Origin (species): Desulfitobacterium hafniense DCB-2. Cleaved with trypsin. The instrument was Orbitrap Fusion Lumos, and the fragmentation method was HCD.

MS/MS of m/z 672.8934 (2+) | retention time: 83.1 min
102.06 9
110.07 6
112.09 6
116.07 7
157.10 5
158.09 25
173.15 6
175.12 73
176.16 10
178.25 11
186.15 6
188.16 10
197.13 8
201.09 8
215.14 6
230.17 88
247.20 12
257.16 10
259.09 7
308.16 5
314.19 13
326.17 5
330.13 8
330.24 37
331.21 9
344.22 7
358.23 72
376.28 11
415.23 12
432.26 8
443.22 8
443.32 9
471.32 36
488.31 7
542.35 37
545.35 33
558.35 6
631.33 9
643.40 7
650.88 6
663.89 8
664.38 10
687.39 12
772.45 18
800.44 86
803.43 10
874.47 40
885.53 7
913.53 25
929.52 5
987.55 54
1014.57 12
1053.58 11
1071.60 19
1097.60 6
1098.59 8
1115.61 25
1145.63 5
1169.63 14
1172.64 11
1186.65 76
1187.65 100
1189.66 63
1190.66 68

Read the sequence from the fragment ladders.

The neutral mass is 1343.772 Da for the 2+ precursor at m/z 672.8934.

y ladder as read from the C-terminus, with water plus a proton (19.018) as the base:
y1 175.12: +156.10 = R
y ion 331.21: +156.09 = a gap that fits R, or G + V (order open)
y ion 432.26: +101.05 = T
y ion 545.35: +113.09 = L/I
y ion 803.43: +258.08 = maybe E + E
y ion 874.47: +71.04 = A
y ion 987.55: +113.08 = L/I
Spacing between the final y ion and MH+: 357.23 = Q with the terminal +229.16

From a start of one proton (1.007), the b ions read from the N-terminal end:
b1 358.23: +357.22 = Q with the terminal +229.16
b2 471.32: +113.09 = L/I
b3 542.35: +71.03 = A
b5 800.44: +258.09 = maybe E + E
b6 913.53: +113.09 = L/I
b7 1014.57: +101.04 = T
b8 1071.60: +57.03 = G
What is left from the last b ion to MH+ less water: 255.17 = a gap that fits R + V (order open)

Across the two ladders, b 1071.60 to the complement of y 175.12: 99.07 = V

What the steps support is [+229.1629]-QLA<258.09>LTGVR; they leave the rest open. I and L are not distinguished.

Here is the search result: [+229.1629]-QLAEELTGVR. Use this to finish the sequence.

- EE: calculated 258.085, observed 258.09
Peptide mass: 1343.761 Da (calculated).

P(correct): 0.99
What each peak is: 102.06 is immonium E | 112.09 is immonium R-NH3 | 157.10 is GV internal | 158.09 is y1-NH3+ | 175.12 is y1+ | 197.13 is LT-H2O internal | 201.09 is AE internal | 215.14 is LT internal | 230.17 is whole tag | 257.16 is y2-NH3+ | 259.09 is EE internal | 314.19 is y3-NH3+ | 330.13 is AEE internal | 330.24 is a1+ | 331.21 is y3+ | 358.23 is b1+ | 415.23 is y4-NH3+ | 432.26 is y4+ | 443.22 is LAEE internal | 443.32 is a2+ | 471.32 is b2+ | 542.35 is b3+ | 545.35 is y5+ | 663.89 is prec-H2O++ | 664.38 is prec-NH3++ | 772.45 is a5+ | 800.44 is b5+ | 803.43 is y7+ | 874.47 is y8+ | 885.53 is a6+ | 913.53 is b6+ | 987.55 is y9+ | 1014.57 is b7+ | 1053.58 is b8-H2O+ | 1071.60 is b8+